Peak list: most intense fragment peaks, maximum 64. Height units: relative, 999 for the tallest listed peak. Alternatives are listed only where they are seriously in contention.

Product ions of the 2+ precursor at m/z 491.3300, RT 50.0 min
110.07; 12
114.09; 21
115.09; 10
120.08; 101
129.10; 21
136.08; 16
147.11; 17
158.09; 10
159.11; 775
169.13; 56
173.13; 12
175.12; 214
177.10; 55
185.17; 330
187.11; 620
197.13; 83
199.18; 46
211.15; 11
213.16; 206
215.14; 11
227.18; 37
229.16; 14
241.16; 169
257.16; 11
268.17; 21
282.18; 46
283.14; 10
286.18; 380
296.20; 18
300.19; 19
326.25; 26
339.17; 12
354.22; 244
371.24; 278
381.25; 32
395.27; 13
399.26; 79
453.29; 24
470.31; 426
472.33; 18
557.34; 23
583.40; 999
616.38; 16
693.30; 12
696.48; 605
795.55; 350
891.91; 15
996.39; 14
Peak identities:
m/z 175.12: y1 +R
m/z 371.24: y3 +PV
m/z 470.31: y4 +V
m/z 583.40: y5 +L
m/z 696.48: y6 +I
m/z 795.55: y7 +V
m/z 187.11: b2 +SV
m/z 286.18: b3 +V
m/z 399.26: b4 +I
m/z 158.09: y1-NH3
m/z 257.16: y2-NH3
m/z 354.22: y3-NH3
m/z 453.29: y4-NH3
m/z 268.17: b3-H2O
m/z 381.25: b4-H2O
m/z 159.11: a2
m/z 169.13: internal-VP-CO
m/z 185.17: internal-VI-CO
m/z 197.13: internal-VP
m/z 199.18: internal-IL-CO
m/z 213.16: internal-VI
m/z 227.18: internal-IL
m/z 296.20: internal-VPV
m/z 326.25: internal-VIL
Likeliest peptide: SVVILVPVR [firm]
Mods: none
Formula: C46H84N12O11
From protein: Cysteine protease ATG4D (ATG4D, Q86TL0)
Protein positions: 299-307
Measured neutral mass: 980.645 Da

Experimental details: The sample was sourced from Homo sapiens. Enzyme: trypsin. The technique used to fragment the peptides was HCD.